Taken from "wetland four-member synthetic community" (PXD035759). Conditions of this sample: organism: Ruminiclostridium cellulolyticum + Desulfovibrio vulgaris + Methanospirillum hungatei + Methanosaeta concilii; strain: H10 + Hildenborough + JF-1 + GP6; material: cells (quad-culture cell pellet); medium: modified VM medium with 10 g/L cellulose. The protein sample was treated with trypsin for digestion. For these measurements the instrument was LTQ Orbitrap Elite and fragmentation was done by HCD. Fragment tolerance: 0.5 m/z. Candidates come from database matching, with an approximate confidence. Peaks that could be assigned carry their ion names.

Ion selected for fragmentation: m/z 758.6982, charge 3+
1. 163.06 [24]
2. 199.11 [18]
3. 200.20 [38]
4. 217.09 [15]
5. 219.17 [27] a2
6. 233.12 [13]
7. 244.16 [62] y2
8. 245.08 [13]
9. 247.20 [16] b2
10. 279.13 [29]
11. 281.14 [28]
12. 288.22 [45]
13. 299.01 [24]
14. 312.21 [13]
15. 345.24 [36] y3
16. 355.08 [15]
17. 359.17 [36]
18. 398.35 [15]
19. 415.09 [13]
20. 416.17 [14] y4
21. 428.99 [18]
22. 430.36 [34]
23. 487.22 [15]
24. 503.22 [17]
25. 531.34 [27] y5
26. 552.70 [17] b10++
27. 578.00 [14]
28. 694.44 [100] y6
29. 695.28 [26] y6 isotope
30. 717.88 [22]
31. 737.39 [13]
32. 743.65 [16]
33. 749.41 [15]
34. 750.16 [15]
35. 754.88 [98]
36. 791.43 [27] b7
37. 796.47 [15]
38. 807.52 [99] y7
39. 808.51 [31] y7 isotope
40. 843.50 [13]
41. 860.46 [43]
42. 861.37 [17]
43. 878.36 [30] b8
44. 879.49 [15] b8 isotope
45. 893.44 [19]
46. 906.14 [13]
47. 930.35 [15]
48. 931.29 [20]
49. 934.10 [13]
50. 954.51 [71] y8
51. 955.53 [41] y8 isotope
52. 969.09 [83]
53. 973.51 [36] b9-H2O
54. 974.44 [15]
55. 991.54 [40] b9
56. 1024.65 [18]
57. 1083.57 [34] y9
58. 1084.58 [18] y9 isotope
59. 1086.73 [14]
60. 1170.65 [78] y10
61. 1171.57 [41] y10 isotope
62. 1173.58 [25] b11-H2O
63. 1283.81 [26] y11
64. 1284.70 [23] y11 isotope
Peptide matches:
* VFDEDGQSLLSEFIYDATPK, 99%
Modifications: none
Monoisotopic mass: 2273.0740 Da
Precursor mass error: -0.5 ppm
Intensity explained: 51%
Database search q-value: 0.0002
Protein: Uncharacterized protein (Ccel_1475, B8I203)
Position in protein: 199-218
Species: Ruminiclostridium cellulolyticum
Precursor neutral mass: 2273.073 Da